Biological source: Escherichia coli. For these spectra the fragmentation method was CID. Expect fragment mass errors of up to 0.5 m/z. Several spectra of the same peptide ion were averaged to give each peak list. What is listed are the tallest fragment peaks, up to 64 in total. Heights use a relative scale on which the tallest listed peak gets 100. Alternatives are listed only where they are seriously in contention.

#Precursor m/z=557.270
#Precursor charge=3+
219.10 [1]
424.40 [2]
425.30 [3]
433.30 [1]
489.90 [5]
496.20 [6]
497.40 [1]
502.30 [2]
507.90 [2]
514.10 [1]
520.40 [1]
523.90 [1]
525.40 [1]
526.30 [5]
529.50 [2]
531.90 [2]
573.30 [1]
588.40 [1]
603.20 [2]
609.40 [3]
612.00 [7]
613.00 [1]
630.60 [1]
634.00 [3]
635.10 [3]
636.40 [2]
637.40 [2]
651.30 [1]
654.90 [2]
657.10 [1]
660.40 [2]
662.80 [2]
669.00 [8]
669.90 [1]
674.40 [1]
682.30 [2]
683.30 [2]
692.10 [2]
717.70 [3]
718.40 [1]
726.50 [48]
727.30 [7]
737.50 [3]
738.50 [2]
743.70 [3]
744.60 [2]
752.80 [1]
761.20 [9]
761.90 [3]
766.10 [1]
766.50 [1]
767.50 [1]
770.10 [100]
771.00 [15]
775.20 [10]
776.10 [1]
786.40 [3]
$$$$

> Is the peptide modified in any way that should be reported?
No, none to report.

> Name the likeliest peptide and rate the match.
MSDNDELQQIAHLR
Confidence: 99%

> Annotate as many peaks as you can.
425.30 -> y(3) | 489.90 -> y(8)²⁺ | 496.20 -> y(4) | 497.40 -> y(4) 13C | 609.40 -> y(5) | 612.00 -> y(10)²⁺ | 669.00 -> y(11)²⁺ | 726.50 -> y(12)²⁺ | 737.50 -> y(6) | 761.20 -> y(13)-H2O²⁺ or y(13)-NH3²⁺ | 770.10 -> y(13)²⁺